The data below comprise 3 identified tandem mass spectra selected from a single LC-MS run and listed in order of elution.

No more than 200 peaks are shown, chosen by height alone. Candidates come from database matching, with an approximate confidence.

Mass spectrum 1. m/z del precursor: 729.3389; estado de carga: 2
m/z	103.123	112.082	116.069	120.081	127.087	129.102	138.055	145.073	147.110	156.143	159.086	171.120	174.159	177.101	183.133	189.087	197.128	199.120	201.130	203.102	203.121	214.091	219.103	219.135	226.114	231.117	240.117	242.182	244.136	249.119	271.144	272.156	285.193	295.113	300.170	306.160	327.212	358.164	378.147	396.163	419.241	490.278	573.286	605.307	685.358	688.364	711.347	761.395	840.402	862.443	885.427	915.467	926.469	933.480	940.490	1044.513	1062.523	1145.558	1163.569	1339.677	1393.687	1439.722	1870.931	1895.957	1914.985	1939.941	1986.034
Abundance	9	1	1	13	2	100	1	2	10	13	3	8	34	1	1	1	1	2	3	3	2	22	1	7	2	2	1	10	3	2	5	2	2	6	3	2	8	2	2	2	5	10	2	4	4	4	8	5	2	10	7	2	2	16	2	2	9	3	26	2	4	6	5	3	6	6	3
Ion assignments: 120.081 imm. F; 295.113 b2; 378.147 b3-H2O; 396.163 b3; 419.241 y3; 490.278 y4; 573.286 y10-H2O 2+; 605.307 y5; 761.395 y6; 862.443 y7; 915.467 y8-H2O; 933.480 y8; 1044.513 y9-H2O; 1062.523 y9; 1145.558 y10-H2O; 1163.569 y10
Proposed sequence: FM[Oxidation]TEATK[Formyl]DAPFR
Est. probability: 0.90
Mods: oxidation on M2 and formylation on K7
Bonds covered: 8 of 11
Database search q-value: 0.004

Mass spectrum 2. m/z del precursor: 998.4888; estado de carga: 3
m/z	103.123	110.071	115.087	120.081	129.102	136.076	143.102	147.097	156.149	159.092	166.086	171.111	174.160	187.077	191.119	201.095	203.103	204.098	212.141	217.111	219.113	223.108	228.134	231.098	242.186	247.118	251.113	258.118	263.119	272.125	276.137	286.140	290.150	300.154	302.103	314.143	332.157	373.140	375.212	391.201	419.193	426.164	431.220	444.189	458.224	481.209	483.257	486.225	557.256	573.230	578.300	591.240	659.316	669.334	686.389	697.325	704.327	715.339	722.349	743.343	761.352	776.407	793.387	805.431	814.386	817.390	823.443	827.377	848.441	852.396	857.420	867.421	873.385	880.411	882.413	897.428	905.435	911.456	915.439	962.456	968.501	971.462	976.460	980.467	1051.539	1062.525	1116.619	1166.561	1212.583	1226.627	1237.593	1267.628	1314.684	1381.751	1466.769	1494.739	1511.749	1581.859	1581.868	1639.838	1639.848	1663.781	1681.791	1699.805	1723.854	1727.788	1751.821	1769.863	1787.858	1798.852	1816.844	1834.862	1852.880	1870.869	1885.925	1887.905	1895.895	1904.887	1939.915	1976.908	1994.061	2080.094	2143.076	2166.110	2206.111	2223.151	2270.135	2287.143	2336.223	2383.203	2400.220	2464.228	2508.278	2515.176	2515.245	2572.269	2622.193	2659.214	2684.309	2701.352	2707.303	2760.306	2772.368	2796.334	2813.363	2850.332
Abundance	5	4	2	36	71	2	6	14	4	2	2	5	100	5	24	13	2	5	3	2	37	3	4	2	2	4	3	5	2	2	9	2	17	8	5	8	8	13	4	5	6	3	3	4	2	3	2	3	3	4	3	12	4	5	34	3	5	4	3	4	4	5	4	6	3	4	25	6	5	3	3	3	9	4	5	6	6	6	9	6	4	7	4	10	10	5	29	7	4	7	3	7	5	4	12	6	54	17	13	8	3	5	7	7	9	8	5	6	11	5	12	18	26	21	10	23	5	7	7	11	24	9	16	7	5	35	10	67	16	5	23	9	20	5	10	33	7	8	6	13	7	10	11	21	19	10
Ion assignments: 110.071 imm. H; 120.081 imm. F; 129.102 y1-H2O; 191.119 a2; 219.113 b2; 242.186 y2-H2O; 272.125 internal AAE; 286.140 internal GDI; 290.150 b3; 419.193 b4; 573.230 b6-H2O; 591.240 b6; 686.389 y6; 704.327 b7; 743.343 b8-H2O; 761.352 b8; 805.431 y7-H2O; 823.443 y7; 1267.628 y11; 1494.739 y13-NH3; 1511.749 y13; 1639.838 y14; 1723.854 b17; 1769.863 y15-NH3; 1885.925 y16; 1939.915 b19; 2143.076 y19; 2166.110 y20-CH4SO; 2223.151 y21-CH4SO; 2270.135 y21-NH3; 2287.143 y21; 2336.223 y22-CH4SO; 2383.203 y22-NH3; 2400.220 y22; 2508.278 y24-CH4SO; 2515.245 y23; 2572.269 y24; 2684.309 y25-NH3; 2772.368 y26
Proposed sequence: FAAEGDIGSGSIVM[Oxidation]KPFTDLDHPQNSIK as its M+3 isotope
Est. probability: 0.99
Mods: oxidation on M14
Bonds covered: 15 of 27
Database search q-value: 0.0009

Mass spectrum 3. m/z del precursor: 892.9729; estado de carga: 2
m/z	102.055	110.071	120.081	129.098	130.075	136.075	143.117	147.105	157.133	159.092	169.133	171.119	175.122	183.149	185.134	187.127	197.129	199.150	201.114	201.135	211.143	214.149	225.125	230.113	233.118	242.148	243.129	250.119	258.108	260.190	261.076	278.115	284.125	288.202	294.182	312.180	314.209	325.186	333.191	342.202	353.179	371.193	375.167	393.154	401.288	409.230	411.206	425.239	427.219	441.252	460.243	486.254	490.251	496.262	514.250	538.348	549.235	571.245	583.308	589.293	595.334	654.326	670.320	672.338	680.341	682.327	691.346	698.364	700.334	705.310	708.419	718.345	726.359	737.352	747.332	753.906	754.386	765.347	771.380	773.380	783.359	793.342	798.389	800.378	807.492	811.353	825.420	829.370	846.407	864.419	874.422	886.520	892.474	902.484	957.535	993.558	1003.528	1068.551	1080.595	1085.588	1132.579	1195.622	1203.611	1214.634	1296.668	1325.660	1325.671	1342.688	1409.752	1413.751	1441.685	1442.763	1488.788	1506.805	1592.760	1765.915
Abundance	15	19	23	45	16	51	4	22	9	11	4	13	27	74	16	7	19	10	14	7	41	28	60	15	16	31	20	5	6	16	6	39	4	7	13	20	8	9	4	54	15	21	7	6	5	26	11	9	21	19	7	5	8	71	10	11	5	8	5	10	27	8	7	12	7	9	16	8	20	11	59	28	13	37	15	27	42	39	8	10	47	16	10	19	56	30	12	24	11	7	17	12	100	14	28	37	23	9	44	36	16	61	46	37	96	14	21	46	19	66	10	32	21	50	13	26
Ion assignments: 102.055 imm. E; 225.125 b2-NH3; 242.148 b2; 353.179 b3-H2O; 371.193 b3; 490.251 y4; 892.474 precursor 2+; 902.484 y8; 1003.528 y9; 1132.579 y10; 1195.622 b11; 1203.611 y11; 1413.751 y13
Proposed sequence: QLEPIAETALEVDDLK as its M+1 isotope
Est. probability: 0.98
Mods: none
Bonds covered: 8 of 15
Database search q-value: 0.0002

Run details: Protein cleavage by trypsin.